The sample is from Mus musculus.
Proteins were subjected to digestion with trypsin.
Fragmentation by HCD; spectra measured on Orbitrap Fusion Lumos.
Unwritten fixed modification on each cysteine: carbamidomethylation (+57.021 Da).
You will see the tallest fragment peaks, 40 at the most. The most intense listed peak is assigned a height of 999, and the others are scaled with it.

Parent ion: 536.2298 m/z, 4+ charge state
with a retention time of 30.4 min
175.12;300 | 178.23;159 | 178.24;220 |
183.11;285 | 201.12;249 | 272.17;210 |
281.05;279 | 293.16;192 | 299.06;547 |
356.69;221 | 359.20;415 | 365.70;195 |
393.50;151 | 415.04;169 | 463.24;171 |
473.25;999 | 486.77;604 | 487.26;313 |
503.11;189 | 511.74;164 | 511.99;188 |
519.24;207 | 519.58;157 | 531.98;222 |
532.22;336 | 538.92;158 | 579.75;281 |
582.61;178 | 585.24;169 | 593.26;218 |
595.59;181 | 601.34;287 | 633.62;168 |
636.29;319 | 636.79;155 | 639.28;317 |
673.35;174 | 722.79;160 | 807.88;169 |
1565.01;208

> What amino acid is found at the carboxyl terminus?
R (arginine).

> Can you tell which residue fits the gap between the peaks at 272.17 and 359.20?
Gap of 87.03 observed, consistent with residue mass 87.03 for serine (S).

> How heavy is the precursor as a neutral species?
(m/z − 1.00728) × 4 = 2140.890 Da.

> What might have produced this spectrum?
KMNDFHIS[+79.9663]DDEEKNSPR (0.99)

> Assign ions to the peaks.
y1 (175.12); y2 (272.17); y6-H2O 2+ (356.69); y3 (359.20); y6 2+ (365.70); y4 (473.25); precursor-H3PO4 4+ (511.74); precursor-H3PO4 4+ M+1 (511.99); precursor-NH3 4+ (531.98); precursor-NH3 4+ M+1 (532.22); y10-H3PO4 2+ (579.75); b10-H3PO4 2+ (593.26); y5 (601.34)

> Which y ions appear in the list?
y1, y2, y3, y4, y5 and y6.

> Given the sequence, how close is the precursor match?
Theoretical m/z = 536.2294, thus error = +0.7 ppm.

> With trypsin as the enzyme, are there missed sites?
2 missed, following K1 and K13.

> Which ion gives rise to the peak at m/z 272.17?
Peak m/z 272.17 -> y2: the last 2 residues (PR), charge 1+.